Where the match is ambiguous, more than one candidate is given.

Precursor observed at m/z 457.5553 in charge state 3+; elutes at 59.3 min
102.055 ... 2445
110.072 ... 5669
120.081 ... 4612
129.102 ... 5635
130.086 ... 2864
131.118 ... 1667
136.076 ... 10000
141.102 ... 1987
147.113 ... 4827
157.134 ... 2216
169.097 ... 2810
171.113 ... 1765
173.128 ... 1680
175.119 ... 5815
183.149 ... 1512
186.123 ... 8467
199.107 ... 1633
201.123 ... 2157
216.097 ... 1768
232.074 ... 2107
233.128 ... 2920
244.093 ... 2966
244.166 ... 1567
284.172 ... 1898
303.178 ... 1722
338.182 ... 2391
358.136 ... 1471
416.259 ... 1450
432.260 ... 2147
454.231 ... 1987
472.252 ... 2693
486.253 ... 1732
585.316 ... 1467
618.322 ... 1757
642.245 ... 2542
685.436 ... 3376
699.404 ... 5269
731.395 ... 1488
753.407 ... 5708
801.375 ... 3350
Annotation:
Imm-E	102.06
Imm-H	110.07
y1-H2O	129.10
y1-NH3	130.09
Imm-Y	136.08
y1	147.11
a2	216.10
b2	244.09
y2	284.17
b3	358.14
y4	486.25
y5	585.32
y7	753.41
Peptide: NENPYPAVAMHK
Probability correct: 99%
Precursor mass error: -0.6 ppm; Intensity explained: 40%; Bond coverage: 7 of 11; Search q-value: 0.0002; Protein: Myotubularin-related protein 5 (Sbf1, Q6ZPE2); Taxon: Mus musculus; Order taken from the database: N1-E2, P4-Y5, P6-A7, A9-M10

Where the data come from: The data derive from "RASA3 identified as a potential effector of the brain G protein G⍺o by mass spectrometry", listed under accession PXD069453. Taxon: Mus musculus. Sample conditions: material: whole brain lysate immunoprecipitate; treatment: anti-Gαo IP, GDP; dose: 100 µM nucleotide; extract: gel plug in-gel tryptic digest. Cleaved with trypsin. These spectra were measured on Q Exactive Plus.